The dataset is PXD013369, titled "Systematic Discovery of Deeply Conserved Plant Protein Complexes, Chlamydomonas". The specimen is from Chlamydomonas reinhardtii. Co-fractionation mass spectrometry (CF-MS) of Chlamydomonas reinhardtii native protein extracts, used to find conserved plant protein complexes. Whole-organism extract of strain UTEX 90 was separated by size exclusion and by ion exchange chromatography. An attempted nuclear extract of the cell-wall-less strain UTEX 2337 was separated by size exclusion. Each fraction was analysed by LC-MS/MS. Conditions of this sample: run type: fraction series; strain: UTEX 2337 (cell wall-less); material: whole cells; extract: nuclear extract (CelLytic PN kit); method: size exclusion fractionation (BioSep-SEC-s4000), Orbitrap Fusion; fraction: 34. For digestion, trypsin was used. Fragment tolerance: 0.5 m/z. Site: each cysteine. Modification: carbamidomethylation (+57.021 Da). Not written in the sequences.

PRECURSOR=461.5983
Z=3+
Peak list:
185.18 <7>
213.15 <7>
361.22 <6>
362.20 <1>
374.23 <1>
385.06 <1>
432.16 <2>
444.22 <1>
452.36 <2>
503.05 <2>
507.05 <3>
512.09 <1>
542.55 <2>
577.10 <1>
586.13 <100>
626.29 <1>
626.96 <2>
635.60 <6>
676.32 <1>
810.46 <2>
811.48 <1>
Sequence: IVSAGLIRPDWR (confidence 99%)
Molecular formula: C63H103N19O16
Theoretical neutral mass: 1381.7830 Da
Precursor mass error: -7.2 ppm
Matched intensity: 90%
Bonds covered: 6 of 11
Protein match: Chloroplast sulfate-binding protein (Sbp, Q6QJE0)
Protein positions: 210-221
Order taken from the database: G5-R8, P9-D10, W11-R12
Peaks accounted for: 185.18 a2; 213.15 b2; 361.22 y2; 362.20 y2+i; 503.05 b10-18(2+); 507.05 y8(2+); 542.55 y9(2+); 586.13 y10(2+); 635.60 y11(2+); 810.46 b8; 811.48 b8+i